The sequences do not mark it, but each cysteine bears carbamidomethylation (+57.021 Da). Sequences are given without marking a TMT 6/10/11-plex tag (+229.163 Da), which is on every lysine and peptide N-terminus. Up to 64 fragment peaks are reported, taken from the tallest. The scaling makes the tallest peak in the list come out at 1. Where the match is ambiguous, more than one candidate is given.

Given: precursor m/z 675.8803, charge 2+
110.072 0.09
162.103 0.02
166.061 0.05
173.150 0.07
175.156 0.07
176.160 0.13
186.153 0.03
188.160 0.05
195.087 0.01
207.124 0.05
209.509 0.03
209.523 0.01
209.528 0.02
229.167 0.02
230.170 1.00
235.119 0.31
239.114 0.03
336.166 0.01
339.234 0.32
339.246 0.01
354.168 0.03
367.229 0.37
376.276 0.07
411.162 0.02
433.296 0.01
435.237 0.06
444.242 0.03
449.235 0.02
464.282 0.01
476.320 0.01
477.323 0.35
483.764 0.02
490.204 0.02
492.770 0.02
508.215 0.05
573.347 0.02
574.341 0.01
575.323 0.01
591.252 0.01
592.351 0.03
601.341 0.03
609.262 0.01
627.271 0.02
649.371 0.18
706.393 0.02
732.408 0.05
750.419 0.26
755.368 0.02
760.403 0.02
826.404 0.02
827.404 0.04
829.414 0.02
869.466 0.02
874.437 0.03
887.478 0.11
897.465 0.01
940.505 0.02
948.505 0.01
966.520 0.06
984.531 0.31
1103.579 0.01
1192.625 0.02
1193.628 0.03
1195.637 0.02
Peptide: HPHTGDTK 0.99
Molecular formula: C53[13C]8H97N15[15N]2O17
Monoisotopic mass: 1349.7457 Da
Backbone bonds with an ion: 7 of 7
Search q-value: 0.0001
From protein: Death-associated protein 1 (DAP, P51397)
Position in protein: 30-37
Species: Homo sapiens
Observed mass: 1349.746 Da
Peak labels: {"y1": 376.276, "y2": 477.323, "y3": 592.351, "y4": 649.371, "y5": 750.419, "y6": 887.478, "y6^2": 444.242, "y7": 984.531, "y7^2": 492.770, "b1": 367.229, "b2": 464.282, "b3": 601.341, "b6": 874.437, "y3-H2O": 574.341, "y3-NH3": 575.323, "y5-H2O": 732.408, "y6-H2O": 869.466, "y6-H2O^2": 435.237, "y7-H2O": 966.520, "y7-H2O^2": 483.764, "a1": 339.234, "a3": 573.347, "internal PH-CO": 207.124, "internal PH": 235.119, "internal HT": 239.114, "internal PHT": 336.166, "internal HTGD": 411.162, "internal PHTGD": 508.215, "internal PHTGDT": 609.262, "immonium H": 110.072, "intact tag": 230.170}

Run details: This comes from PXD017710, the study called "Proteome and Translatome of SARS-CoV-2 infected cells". The sample was taken from Homo sapiens. Sample conditions: run type: fraction series; material: cells; fraction: 3. The digestion used trypsin. The mass spectrometer used was Q Exactive HF, with HCD as the fragmentation method.